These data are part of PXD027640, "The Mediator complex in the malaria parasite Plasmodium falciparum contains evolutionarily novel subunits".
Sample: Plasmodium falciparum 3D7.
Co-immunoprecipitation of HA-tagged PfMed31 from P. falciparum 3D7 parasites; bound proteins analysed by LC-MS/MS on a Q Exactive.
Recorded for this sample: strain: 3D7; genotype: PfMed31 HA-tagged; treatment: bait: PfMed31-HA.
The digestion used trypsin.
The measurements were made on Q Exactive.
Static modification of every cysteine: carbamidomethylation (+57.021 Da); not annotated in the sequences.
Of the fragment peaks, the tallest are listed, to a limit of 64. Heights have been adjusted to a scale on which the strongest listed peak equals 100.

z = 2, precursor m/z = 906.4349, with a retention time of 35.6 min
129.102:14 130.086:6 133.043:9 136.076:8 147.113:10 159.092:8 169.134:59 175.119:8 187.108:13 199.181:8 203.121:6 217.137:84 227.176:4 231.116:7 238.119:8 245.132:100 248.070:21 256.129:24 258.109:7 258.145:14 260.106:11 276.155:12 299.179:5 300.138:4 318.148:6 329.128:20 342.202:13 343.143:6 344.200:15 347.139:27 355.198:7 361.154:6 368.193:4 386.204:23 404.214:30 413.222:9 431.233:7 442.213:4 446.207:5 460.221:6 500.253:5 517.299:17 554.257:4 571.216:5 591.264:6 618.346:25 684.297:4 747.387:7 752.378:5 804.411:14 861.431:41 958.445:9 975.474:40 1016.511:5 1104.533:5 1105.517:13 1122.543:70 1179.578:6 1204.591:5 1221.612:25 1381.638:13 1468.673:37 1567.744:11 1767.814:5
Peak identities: y1 +K at 147.113, y2 +E at 276.155, y3 +Q at 404.214, y4 +I at 517.299, y5 +T at 618.346, y6 +E at 747.387, y7 +G at 804.411, y8 +G at 861.431, y9 +N at 975.474, y10 +F at 1122.543, y11 +V at 1221.612, y12 +C at 1381.638, y13 +S at 1468.673, y14 +V at 1567.744, b2 +LM at 245.132, b3 +V at 344.200, b4 +S at 431.233, b5 +C at 591.264, y1-H2O at 129.102, y1-NH3 at 130.086, y2-H2O at 258.145, y3-H2O at 386.204, y9-NH3 at 958.445, y10-H2O at 1104.533, y10-NH3 at 1105.517, y11-NH3 at 1204.591, b4-H2O at 413.222, a2 at 217.137, int. VS at 187.108, int. MV-CO at 203.121, int. MV at 231.116, int. SC at 248.070, int. QE at 258.109, int. CV at 260.106, int. MVS-H2O at 300.138, int. MVS at 318.148, int. VSC-H2O at 329.128, int. VSC at 347.139, int. VSCV at 446.207, C(cam) immonium at 133.043
Likeliest peptide: LMVSCVFNGGETIQEK, 0.99
Theoretical neutral mass: 1810.8594 Da; Mass error: -2.3 ppm; Protein match: High molecular weight rhoptry protein 2 (RhopH2, C0H571); Location: 847-862; Species: Plasmodium falciparum; Precursor neutral mass: 1810.855 Da; Order taken from the database: L1-M2